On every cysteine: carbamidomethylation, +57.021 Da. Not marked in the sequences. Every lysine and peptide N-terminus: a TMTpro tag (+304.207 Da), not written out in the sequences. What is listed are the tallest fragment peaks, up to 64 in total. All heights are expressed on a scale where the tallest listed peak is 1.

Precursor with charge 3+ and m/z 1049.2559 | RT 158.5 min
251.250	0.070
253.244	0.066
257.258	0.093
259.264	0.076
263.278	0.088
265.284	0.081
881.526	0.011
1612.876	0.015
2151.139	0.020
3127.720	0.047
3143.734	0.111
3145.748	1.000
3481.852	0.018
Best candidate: KIWCFGPDGTGPNILTDITK
Certainty: low, 60%
Not ruled out: something else - low, 40%
Neutral mass: 3144.746 Da
Marked peaks: 881.526 is y5+; 1612.876 is b8+; 3145.748 is precursor+

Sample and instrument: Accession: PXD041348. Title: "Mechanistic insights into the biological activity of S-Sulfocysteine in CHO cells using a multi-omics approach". The specimen is from Cricetulus griseus. Sample details: run type: fraction series; strain: CHO-K1 GS; material: cells; extract: tryptic peptides, high pH reversed-phase fraction; fraction: fraction 4. Enzyme: trypsin. The mass spectrometer used for acquisition was timsTOF Pro.